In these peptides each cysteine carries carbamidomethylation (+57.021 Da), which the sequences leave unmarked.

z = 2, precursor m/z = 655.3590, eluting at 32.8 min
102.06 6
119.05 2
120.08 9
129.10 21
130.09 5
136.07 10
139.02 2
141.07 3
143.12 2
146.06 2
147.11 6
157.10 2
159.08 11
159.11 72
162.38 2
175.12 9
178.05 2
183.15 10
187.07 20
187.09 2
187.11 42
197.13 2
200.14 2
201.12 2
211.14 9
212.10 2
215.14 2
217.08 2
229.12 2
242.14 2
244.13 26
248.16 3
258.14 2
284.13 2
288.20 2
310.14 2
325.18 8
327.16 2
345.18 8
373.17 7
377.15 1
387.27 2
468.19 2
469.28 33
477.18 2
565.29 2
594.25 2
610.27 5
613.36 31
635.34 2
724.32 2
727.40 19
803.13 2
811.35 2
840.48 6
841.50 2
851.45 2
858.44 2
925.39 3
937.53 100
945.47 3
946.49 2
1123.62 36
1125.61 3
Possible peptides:
- SVGEPLNPEVIR (99%)
Modified residues: none | Molecular formula: C57H96N16O19 | Theoretical neutral mass: 1308.7038 Da | Precursor error: -0.2 ppm | Explained intensity: 82% | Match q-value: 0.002 | Source protein: Acetyl-coenzyme A synthetase (acsA, P39062) | Organism: Bacillus subtilis | Observed mass: 1308.703 Da | Termini: one end was not made by the enzyme
What each peak is:
102.06 6 imm(E)
119.05 2 ?
120.08 9 ?
129.10 21 int. VG-CO
130.09 5 ?
136.07 10 ?
139.02 2 ?
141.07 3 ?
143.12 2 ?
146.06 2 ?
147.11 6 ?
157.10 2 int. VG
159.08 11 int. GE-CO
159.11 72 a2
162.38 2 ?
175.12 9 y1
178.05 2 ?
183.15 10 int. PL-CO
187.07 20 int. GE
187.09 2 ?
187.11 42 b2
197.13 2 ?
200.14 2 ?
201.12 2 int. EV-CO
211.14 9 int. PL
212.10 2 int. NP
215.14 2 ?
217.08 2 ?
229.12 2 int. EV
242.14 2 ?
244.13 26 b3
248.16 3 ?
258.14 2 ?
284.13 2 ?
288.20 2 y2
310.14 2 ?
325.18 8 int. PLN
327.16 2 ?
345.18 8 ?
373.17 7 b4
377.15 1 ?
387.27 2 y3
468.19 2 ?
469.28 33 y8^2
477.18 2 ?
565.29 2 b6-H2O
594.25 2 ?
610.27 5 ?
613.36 31 y5
635.34 2 ?
724.32 2 ?
727.40 19 y6
803.13 2 ?
811.35 2 ?
840.48 6 y7
841.50 2 ?
851.45 2 ?
858.44 2 ?
925.39 3 ?
937.53 100 y8
945.47 3 ?
946.49 2 ?
1123.62 36 y10
1125.61 3 ?

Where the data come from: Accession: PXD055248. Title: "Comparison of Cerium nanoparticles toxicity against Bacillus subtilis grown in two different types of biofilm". Taxonomy: Bacillus subtilis. Cell pellets lysed in urea/CTAB buffer, proteins embedded in photopolymerised polyacrylamide plugs, reduced, alkylated, in-gel trypsin digestion; nanoLC C18 (nanoACQUITY) coupled to Q Exactive Plus, positive mode, top-10 data-dependent HCD. Experimental condition: strain: NCIB3610. Proteins were digested with trypsin.